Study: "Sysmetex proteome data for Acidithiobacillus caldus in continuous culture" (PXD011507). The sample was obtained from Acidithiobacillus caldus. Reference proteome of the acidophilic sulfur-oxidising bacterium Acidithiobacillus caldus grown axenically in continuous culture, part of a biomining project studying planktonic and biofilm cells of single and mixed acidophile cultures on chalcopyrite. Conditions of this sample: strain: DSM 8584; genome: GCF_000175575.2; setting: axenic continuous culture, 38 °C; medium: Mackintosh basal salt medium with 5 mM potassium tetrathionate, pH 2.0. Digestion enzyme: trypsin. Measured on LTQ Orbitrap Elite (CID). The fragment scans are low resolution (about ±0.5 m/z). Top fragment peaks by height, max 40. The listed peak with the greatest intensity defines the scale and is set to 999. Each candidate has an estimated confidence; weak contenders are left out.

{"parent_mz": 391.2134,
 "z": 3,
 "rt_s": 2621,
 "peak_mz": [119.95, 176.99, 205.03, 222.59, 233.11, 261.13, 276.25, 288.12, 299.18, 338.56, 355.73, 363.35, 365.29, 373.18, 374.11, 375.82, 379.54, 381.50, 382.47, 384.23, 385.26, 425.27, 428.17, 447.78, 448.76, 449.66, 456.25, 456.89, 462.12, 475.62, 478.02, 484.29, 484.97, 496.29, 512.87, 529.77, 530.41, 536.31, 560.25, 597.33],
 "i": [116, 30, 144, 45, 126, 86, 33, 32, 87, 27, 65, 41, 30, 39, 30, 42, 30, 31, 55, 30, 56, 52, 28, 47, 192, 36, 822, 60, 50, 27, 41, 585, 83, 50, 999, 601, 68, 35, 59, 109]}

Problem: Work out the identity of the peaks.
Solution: y3 425.27, y4 496.29, y5 597.33, y5^2 299.18, y6^2 355.73, y7^3 261.13, y8^2 448.76, y9^2 484.29, y10^2 512.87, b2 205.03, b3 276.25, b5 462.12, b4-H2O 373.18

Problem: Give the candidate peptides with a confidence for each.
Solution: FGADAITAHLR - 99%

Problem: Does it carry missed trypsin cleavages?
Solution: Missed cleavages: none.

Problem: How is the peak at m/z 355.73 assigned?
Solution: The peak at m/z 355.73 comes from y6^2, that is, the last 6 residues (ITAHLR), charge 2+.

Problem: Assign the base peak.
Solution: Assignment for m/z 512.87: y10^2, i.e. the last 10 residues (GADAITAHLR), charge 2+.

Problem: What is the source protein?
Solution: Pyridoxine 5'-phosphate synthase (pdxJ, A0A1E7YQK4), residues 35 to 45.